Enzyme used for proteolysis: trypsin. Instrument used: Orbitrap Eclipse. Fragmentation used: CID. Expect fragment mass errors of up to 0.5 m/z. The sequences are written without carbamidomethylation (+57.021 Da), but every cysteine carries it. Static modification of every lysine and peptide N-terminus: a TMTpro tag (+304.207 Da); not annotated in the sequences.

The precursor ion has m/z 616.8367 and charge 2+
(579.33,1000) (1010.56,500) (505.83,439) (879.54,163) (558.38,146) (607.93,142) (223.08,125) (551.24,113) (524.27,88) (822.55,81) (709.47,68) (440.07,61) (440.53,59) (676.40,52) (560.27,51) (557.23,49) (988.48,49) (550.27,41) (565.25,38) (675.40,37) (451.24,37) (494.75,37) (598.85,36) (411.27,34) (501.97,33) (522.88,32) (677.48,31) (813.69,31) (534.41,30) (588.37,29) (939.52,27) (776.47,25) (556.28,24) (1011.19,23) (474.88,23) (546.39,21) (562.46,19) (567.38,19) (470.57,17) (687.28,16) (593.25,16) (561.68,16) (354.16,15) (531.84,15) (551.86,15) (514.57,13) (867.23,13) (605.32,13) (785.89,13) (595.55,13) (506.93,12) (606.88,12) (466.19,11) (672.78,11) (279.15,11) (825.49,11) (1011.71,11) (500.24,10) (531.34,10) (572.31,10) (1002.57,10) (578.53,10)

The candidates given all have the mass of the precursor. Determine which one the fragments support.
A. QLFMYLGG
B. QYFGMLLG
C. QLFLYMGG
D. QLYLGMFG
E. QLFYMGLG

D

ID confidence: secure, 99%
Annotated peaks: 1010.56 -> b6; 879.54 -> b5; 607.93 -> precursor-H2O²⁺; 223.08 -> y2; 524.27 -> y5; 822.55 -> b4; 709.47 -> b3; 411.27 -> y4; 546.39 -> b2